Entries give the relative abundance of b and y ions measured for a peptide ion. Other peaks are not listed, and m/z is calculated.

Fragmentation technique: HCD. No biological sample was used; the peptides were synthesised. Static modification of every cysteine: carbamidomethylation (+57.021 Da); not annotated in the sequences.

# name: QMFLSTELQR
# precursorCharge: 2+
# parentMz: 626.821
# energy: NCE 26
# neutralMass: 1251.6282
733.384; 100 [y6]
993.536; 62 [y8]
846.468; 40 [y7]
646.352; 31 [y5]
260.106; 21 [b2]
407.175; 17 [b3]
545.304; 12 [y4]
416.262; 9 [y3]
175.119; 7 [y1]
303.178; 6 [y2]
1124.577; 5 [y9]
520.259; 3 [b4]
423.738; 3 [y7^2]
497.272; 2 [y8^2]
607.291; 1 [b5]

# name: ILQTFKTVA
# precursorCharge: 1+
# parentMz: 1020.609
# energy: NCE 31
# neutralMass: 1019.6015
832.493; 100 [b7]
456.282; 40 [b4]
931.561; 34 [b8]
418.266; 34 [y4]

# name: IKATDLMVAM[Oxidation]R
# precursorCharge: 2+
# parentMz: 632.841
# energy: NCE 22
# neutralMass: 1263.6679
1023.496; 100 [y9]
242.186; 39 [b2]
623.300; 37 [y5]
576.299; 37 [y10^2]
952.459; 25 [y8]
736.384; 21 [y6]
851.411; 20 [y7]
529.298; 14 [b5]
492.260; 12 [y4]
393.191; 6 [y3]
642.382; 6 [b6]
313.223; 6 [b3]
175.119; 4 [y1]

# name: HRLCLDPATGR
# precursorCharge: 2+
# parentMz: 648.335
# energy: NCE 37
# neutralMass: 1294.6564
501.278; 100 [y5]
795.393; 67 [b6]
175.119; 14 [y1]
1002.504; 7 [y9]
398.200; 5 [b6^2]
294.167; 5 [b2]
680.366; 3 [b5]
616.305; 2 [y6]
963.483; 2 [b8]
579.806; 2 [y10^2]
482.245; 2 [b8^2]
889.420; 2 [y8]
232.140; 1 [y2]
446.727; 1 [b7^2]
333.188; 1 [y3]
407.251; 1 [b3]

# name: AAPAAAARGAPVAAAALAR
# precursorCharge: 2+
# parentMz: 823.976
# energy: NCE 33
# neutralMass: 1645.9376
967.568; 100 [y11]
175.119; 89 [y1]
839.510; 83 [y9]
573.823; 71 [b14^2]
538.304; 64 [b13^2]
502.785; 53 [b12^2]
311.171; 46 [b4]
609.341; 42 [b15^2]
240.134; 41 [b3]
382.208; 38 [b5]
1472.833; 37 [b18]
808.442; 35 [b10]
680.384; 30 [b8]
453.246; 26 [b6]
453.251; 26 [b11^2]
752.939; 22 [y17^2]
1146.638; 20 [b14]
1075.601; 20 [b13]
910.547; 18 [y10]
1217.675; 16 [b15]
644.860; 16 [b16^2]
1401.796; 14 [b17]
1288.712; 14 [b16]
524.283; 13 [b7]
1004.564; 8 [b12]
246.156; 7 [y2]
430.277; 7 [y4]
597.857; 7 [y13^2]
737.405; 5 [b9]
562.338; 5 [y12^2]
643.389; 5 [y7]
359.240; 4 [y3]
143.081; 4 [b2]

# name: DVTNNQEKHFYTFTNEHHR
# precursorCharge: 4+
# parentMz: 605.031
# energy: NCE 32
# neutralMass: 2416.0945
735.007; 100 [y17^3]
215.103; 65 [b2]
793.370; 40 [y6]
692.322; 40 [y5]
175.119; 38 [y1]
312.178; 34 [y2]
449.237; 34 [y3]
701.324; 33 [y16^3]
940.438; 28 [y7]
744.842; 25 [y11^2]
1041.486; 22 [y8]
578.279; 21 [y4]
225.122; 20 [y3^2]
676.313; 19 [y10^2]
663.310; 19 [y15^3]
521.247; 18 [y8^2]
602.778; 17 [y9^2]
470.723; 14 [y7^2]
1204.549; 14 [y9]
808.889; 13 [y12^2]
994.462; 13 [y15^2]
873.411; 13 [y13^2]
316.150; 11 [b3]
496.897; 10 [y11^3]
397.189; 9 [y6^2]
937.440; 5 [y14^2]
929.432; 4 [b8]
346.665; 4 [y5^2]
289.643; 3 [y4^2]

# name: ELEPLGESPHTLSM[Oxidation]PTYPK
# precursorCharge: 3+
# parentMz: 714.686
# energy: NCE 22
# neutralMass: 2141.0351
885.940; 100 [y16^2]
780.872; 36 [y14^2]
950.461; 14 [y17^2]
243.134; 10 [b2]
687.840; 9 [y12^2]
372.177; 8 [b3]
837.414; 8 [y15^2]
752.361; 5 [y13^2]
752.365; 5 [y6]
244.166; 4 [y2]
644.324; 3 [y11^2]
595.788; 2 [b11^2]
595.797; 2 [y10^2]
605.329; 1 [y5]
839.397; 1 [y7]
952.481; 1 [y8]
147.113; 1 [y1]

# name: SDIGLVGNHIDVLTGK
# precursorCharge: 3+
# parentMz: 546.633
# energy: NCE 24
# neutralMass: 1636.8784
661.875; 100 [y13^2]
718.417; 36 [y14^2]
576.822; 31 [y11^2]
527.288; 18 [y10^2]
633.364; 15 [y12^2]
203.066; 12 [b2]
316.150; 5 [b3]
373.172; 4 [b4]
775.930; 4 [y15^2]
486.256; 4 [b5]
305.182; 2 [y3]
632.361; 2 [y6]
1053.569; 2 [y10]
745.445; 2 [y7]
204.134; 2 [y2]
498.777; 2 [y9^2]
517.334; 1 [y5]
441.756; 1 [y8^2]
585.324; 1 [b6]
418.266; 1 [y4]
882.504; 1 [y8]
147.113; 1 [y1]
996.547; 1 [y9]
1152.637; 1 [y11]
642.346; 1 [b7]
1006.532; 1 [b10]
893.448; 1 [b9]
447.227; 1 [b9^2]
561.283; 1 [b11^2]
756.389; 1 [b8]
1220.627; 1 [b12]